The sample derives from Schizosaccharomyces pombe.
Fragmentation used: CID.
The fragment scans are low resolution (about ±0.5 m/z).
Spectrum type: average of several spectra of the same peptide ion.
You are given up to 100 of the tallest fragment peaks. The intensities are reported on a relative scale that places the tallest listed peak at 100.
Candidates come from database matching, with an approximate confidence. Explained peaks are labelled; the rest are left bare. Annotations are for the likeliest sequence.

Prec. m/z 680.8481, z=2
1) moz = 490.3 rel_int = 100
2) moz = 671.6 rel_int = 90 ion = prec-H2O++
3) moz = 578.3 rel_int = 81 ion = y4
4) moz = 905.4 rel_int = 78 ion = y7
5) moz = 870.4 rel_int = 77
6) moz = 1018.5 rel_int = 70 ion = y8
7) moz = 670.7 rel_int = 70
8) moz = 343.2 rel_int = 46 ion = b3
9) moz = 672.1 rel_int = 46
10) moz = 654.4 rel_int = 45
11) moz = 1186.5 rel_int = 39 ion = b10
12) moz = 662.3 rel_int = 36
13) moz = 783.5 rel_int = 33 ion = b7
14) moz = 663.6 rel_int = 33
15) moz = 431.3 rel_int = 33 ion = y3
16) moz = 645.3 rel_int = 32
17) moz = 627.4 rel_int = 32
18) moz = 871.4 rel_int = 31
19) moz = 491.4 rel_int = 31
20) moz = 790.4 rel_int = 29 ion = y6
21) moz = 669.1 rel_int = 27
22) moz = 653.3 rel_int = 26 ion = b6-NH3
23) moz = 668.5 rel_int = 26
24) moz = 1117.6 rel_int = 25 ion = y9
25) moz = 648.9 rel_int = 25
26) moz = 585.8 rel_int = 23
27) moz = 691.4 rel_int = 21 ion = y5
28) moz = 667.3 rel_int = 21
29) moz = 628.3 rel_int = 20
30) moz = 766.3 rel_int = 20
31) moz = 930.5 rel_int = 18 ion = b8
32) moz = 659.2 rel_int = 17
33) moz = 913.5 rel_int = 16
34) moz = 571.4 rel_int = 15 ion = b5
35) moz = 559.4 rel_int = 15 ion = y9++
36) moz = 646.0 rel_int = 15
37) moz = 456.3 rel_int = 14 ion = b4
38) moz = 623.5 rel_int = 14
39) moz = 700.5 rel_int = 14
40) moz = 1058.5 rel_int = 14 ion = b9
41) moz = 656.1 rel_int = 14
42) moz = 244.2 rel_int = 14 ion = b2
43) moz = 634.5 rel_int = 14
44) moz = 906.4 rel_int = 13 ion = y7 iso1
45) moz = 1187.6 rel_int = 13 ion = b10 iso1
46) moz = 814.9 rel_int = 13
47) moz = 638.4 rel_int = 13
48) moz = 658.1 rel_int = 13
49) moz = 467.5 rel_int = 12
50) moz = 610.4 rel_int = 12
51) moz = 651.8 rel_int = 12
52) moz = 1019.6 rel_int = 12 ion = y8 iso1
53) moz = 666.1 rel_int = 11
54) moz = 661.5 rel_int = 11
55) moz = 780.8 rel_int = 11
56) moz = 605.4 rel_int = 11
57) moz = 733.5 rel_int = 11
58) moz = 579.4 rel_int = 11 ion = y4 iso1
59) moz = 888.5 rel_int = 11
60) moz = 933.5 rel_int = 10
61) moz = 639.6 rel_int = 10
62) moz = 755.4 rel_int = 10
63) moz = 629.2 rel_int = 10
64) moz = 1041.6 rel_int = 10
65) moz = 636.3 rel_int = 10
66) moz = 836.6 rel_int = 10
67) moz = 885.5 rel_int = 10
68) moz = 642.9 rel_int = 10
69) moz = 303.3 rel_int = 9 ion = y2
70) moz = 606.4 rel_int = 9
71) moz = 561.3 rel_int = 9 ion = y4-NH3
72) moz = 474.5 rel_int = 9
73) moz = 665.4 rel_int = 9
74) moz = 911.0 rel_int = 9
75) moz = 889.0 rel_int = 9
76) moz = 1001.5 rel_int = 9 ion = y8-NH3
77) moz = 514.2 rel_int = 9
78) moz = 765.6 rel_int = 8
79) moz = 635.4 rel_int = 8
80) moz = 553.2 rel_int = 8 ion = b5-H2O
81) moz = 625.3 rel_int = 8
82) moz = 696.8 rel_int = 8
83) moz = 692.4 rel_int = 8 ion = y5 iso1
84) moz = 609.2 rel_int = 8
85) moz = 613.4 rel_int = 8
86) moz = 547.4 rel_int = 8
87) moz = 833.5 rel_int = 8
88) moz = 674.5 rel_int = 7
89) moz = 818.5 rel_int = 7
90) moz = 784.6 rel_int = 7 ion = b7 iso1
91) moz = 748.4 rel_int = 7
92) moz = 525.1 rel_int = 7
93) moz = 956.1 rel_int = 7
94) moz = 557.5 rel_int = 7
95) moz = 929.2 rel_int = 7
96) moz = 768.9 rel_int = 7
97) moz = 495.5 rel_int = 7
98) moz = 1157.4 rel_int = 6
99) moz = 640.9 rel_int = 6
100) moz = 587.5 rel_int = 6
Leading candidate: NEVLDVIM(+15.99)QQR (confidence 0.99)
PTMs: oxidation on M8 | Formula: C56H97N17O20S | Theoretical neutral mass: 1359.6816 Da | Bonds covered: 9 of 10 | Source protein: DNA replication licensing factor mcm7 (mcm7, O75001) | Protein positions: 122-132 | Species: Schizosaccharomyces pombe | Residues the ladder does not order: N1-E2